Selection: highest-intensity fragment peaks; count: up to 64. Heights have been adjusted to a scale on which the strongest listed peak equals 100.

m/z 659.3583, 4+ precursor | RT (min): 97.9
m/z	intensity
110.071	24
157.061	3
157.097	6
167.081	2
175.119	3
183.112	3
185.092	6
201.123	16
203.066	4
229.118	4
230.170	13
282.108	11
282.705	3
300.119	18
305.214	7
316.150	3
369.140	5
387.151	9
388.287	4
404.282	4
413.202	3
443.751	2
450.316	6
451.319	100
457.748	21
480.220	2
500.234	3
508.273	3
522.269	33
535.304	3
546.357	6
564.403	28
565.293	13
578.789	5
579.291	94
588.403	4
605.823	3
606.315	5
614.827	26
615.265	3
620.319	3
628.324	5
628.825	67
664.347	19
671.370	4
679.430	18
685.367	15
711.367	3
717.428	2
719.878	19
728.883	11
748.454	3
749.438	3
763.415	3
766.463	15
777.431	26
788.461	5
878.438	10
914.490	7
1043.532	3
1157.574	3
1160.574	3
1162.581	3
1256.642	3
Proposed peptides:
1. [TMTpro]-TEEIHENVISPSDLSDIK[TMTpro] (99%)
Modified residues: a TMTpro tag on the N-terminus and a TMTpro tag on K18
Molecular formula: C102[13C]14H190N24[15N]4O40
Backbone bonds with an ion: 14 of 17
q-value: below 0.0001
Source protein: Alpha-2-macroglobulin receptor-associated protein (LRPAP1, P30533)
Residues whose order the peaks leave open: T1-E2, P11-D13
Assignments: 451.319 y1 +K[TMTpro]; 564.403 y2 +I; 282.705 y2 2+; 679.430 y3 +D; 766.463 y4 +S; 535.304 b2 +[TMTpro]-TE; 664.347 b3 +E; 777.431 b4 +I; 914.490 b5 +H; 457.748 b5 2+; 1043.532 b6 +E; 522.269 b6 2+; 1157.574 b7 +N; 579.291 b7 2+; 1256.642 b8 +V; 628.825 b8 2+; 685.367 b9 2+ +I; 728.883 b10 2+ +S; 878.438 b13 2+ +PSD; 748.454 y4-H2O; 749.438 y4-NH3; 719.878 b10-H2O 2+; 157.097 internal SP-CO; 167.081 internal SP-H2O; 183.112 internal IS-H2O; 185.092 internal SP; 201.123 internal IS; 203.066 internal SD; 229.118 internal DL; 282.108 internal PSD-H2O; 300.119 internal PSD; 316.150 internal SDL; 387.151 internal SPSD; 413.202 internal PSDL; 480.220 internal HENV; 500.234 internal PSDLS; 615.265 internal PSDLSD; 110.071 Imm-H; 305.214 whole tag

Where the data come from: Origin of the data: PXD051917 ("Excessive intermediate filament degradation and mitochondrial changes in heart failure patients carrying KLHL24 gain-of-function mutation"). The sample comes from Homo sapiens. The digestion used trypsin. Spectra from Orbitrap Exploris 480, fragmentation method HCD.